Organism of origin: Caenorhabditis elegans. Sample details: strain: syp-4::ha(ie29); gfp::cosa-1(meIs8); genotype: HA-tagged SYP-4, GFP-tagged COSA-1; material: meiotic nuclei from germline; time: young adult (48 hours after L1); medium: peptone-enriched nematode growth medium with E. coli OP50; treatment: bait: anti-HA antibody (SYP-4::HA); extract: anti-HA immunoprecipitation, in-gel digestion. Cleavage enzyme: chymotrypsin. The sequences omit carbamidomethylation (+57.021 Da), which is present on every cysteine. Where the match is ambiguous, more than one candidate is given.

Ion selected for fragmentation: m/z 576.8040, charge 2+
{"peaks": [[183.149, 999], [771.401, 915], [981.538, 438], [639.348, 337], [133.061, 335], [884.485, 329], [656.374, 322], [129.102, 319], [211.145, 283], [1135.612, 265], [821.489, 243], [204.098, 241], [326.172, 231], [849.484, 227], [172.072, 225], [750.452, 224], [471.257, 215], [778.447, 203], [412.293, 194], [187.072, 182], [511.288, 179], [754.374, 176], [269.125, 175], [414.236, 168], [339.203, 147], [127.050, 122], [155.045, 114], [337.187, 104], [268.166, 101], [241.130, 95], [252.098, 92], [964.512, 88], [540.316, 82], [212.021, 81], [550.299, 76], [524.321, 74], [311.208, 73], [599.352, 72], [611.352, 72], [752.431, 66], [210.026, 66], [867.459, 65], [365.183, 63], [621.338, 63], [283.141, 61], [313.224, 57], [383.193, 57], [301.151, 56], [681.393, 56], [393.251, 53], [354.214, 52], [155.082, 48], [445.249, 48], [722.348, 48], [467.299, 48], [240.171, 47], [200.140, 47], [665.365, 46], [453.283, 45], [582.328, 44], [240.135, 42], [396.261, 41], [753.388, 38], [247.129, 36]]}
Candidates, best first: {"GNPIDGKGPIAN": "almost certain, 99%"}
Error: -0.0 ppm
Matched intensity: 68%
Bond coverage: 9 of 11
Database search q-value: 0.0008
Organism: Caenorhabditis elegans
Neutral mass: 1151.593 Da
Peptide ends: one end was not made by the enzyme
Order taken from the database: G1-N2, P9-I10
Assignments: y1 (133.061), b2-NH3 (155.045), int. GP (155.082), b2 (172.072), int. PI-CO (183.149), y2-NH3 (187.072), y2 (204.098), int. PI (211.145), a3 (241.130), b3-NH3 (252.098), int. GPI (268.166), b3 (269.125), int. DGK (301.151), int. PID (326.172), int. GPIA (339.203), b4-NH3 (365.183), int. PIDG (383.193), int. KGPI (396.261), y4 (414.236), y5 (471.257), int. PIDGK (511.288), y6-NH3 (582.328), y6 (599.352), y7-NH3 (639.348), y7 (656.374), b8-NH3 (722.348), y8-H2O (753.388), y8-NH3 (754.374), y8 (771.401), y9-NH3 (867.459), y9 (884.485), y10-NH3 (964.512), y10 (981.538)